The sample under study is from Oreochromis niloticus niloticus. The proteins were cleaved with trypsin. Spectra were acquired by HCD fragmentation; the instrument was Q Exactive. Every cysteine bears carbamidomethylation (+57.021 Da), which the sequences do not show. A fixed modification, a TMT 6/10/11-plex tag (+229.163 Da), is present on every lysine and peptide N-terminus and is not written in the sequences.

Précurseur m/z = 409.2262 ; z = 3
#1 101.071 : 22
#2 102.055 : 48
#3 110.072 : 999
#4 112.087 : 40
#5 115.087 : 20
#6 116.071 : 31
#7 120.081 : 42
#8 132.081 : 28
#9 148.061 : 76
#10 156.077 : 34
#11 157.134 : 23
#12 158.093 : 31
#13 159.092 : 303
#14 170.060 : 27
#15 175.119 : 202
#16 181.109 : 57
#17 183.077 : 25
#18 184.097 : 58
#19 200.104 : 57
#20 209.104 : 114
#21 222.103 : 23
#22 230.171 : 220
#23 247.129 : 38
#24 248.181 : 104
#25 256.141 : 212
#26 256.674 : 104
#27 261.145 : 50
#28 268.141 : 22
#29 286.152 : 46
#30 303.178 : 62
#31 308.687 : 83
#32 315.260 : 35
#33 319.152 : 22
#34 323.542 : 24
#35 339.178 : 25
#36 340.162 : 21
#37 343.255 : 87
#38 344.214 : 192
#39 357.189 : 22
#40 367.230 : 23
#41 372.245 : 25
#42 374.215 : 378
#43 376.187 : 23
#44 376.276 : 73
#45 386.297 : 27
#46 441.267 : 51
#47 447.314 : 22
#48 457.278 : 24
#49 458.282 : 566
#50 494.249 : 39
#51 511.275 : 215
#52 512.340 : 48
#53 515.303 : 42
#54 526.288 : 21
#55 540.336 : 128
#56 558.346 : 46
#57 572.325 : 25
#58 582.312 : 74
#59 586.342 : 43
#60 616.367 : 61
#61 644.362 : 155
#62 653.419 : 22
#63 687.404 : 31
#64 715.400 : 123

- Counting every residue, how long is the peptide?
  8 residues long.

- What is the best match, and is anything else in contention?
  LDWAHAQR (0.99)

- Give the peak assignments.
  Imm-Q = 101.071, Imm-H = 110.072, Imm-R-NH3 = 112.087, y1-NH3 = 158.093, Imm-W = 159.092, y1 = 175.119, internal-AH-CO = 181.109, internal-AQ = 200.104, internal-AH = 209.104, intact tag = 230.171, y4^2 = 256.141, y2-NH3 = 286.152, y2 = 303.178, a1 = 315.260, b1 = 343.255, y3-NH3 = 357.189, y3 = 374.215, y6-NH3^2 = 376.187, b2 = 458.282, y4-NH3 = 494.249, y4 = 511.275, y5 = 582.312, a3 = 616.367, b3 = 644.362, a4 = 687.404, b4 = 715.400

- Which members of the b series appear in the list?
  b1, b2, b3 and b4.

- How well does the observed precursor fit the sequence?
  The error is +0.1 ppm relative to the theoretical m/z of 409.2262.